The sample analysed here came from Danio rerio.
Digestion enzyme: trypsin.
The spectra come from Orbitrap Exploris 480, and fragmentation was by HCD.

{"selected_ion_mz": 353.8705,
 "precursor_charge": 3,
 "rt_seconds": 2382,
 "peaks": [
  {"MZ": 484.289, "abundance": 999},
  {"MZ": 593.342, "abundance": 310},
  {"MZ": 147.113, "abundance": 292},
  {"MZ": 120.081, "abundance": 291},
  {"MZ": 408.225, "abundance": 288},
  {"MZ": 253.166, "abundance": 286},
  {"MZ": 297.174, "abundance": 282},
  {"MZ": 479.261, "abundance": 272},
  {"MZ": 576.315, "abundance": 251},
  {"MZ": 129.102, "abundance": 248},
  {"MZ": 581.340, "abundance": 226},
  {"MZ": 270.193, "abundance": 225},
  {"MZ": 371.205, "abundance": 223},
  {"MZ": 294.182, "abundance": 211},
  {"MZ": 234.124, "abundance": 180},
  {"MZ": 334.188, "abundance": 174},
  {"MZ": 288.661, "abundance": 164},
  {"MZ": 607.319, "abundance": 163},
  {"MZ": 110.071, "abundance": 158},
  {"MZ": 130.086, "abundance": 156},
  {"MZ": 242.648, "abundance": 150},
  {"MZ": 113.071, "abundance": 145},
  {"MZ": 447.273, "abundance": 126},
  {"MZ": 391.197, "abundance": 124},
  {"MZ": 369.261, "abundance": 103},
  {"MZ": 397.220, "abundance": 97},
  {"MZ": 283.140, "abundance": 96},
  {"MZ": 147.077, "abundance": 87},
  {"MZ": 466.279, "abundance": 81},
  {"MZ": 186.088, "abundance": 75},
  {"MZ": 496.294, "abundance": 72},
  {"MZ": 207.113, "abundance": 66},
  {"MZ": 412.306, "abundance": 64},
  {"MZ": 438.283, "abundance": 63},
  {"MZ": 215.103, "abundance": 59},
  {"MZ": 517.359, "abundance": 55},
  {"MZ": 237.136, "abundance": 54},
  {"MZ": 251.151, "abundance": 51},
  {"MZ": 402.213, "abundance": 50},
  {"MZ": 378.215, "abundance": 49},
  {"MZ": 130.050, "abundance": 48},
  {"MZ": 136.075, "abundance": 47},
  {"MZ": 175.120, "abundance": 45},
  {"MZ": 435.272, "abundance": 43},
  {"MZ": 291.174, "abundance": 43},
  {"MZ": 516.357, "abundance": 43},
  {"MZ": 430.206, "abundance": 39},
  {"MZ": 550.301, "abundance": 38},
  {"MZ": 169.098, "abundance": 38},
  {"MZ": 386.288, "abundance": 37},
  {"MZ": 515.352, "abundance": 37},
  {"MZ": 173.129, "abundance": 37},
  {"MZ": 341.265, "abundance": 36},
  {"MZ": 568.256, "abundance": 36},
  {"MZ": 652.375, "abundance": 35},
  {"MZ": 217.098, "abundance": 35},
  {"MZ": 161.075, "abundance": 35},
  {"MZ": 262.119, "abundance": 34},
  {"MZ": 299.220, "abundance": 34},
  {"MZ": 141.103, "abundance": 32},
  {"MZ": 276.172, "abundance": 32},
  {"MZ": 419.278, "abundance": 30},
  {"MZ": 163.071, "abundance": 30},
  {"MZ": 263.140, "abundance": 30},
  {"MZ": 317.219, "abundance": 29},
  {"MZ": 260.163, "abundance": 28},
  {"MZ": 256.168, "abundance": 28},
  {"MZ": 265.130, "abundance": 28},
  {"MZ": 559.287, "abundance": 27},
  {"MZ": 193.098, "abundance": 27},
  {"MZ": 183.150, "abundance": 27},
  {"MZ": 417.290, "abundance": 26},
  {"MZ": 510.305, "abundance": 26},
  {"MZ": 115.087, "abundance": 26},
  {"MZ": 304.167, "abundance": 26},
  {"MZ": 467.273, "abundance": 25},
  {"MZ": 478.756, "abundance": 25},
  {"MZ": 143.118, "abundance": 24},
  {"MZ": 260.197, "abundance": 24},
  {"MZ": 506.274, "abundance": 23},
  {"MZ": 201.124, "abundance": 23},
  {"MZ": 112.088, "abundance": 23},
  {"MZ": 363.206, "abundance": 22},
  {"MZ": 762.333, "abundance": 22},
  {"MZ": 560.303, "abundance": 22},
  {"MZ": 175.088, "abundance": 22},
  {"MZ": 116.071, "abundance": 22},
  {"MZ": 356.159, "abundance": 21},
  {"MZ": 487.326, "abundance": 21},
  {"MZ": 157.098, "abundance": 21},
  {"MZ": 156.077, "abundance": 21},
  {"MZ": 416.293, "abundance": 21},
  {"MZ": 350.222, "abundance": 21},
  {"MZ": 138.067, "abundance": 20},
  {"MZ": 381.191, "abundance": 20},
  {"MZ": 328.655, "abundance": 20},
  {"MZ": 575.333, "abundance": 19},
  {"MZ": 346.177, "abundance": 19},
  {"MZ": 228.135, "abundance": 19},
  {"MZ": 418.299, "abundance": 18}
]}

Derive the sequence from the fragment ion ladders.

Precursor at m/z 353.8705 and 3+, hence neutral mass 1058.590 Da.

y series | from C-terminus | start H2O + H+ (19.018):
y1 147.113: +128.095 = K
y2 294.182: +147.069 = F
y3 408.225: +114.043 = N
y4 479.261: +71.036 = A
y5 576.315: +97.054 = P
What remains between the final y ion and the whole peptide (MH+)? 483.28 = a gap of unknown composition

The b ladder begins at 1.007 (a proton) and is read from the N-terminus:
b2 270.193: +269.186 = a gap that may be L/I + R (this step gives no order)
b3 369.261: +99.068 = V
b4 484.289: +115.028 = D
b5 581.340: +97.051 = P
b6 652.375: +71.035 = A
Step from the final b ion to the whole peptide (MH+ - H2O): 389.21 = a gap of unknown composition

Putting the steps together: <gap 269.186>VDPANFK. This is not a full sequence.

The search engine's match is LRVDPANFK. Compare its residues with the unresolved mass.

269.186: LR, 269.185 by calculation
The whole peptide comes to 1058.587 Da, against 1058.590 measured.

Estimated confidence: 0.99
Annotation: b4 = 484.289 | y1 = 147.113 | immonium F = 120.081 | y3 = 408.225 | b2-NH3 = 253.166 | y4 = 479.261 | y5 = 576.315 | y1-H2O = 129.102 | b5 = 581.340 | b2 = 270.193 | internal RVD = 371.205 | y2 = 294.182 | internal NF-CO = 234.124 | y5^2+ = 288.661 | y1-NH3 = 130.086 | b4^2+ = 242.648 | y3-NH3 = 391.197 | b3 = 369.261 | internal PAN = 283.140 | b4-H2O = 466.279 | internal AN = 186.088 | internal VD = 215.103 | b5^2+ = 291.174 | internal PANF = 430.206 | internal PA = 169.098 | a3 = 341.265 | b6 = 652.375 | internal NF = 262.119 | internal PA-CO = 141.103 | y2-H2O = 276.172 | y5-NH3 = 559.287 | immonium R-NH3 = 112.088 | y6^2+ = 346.177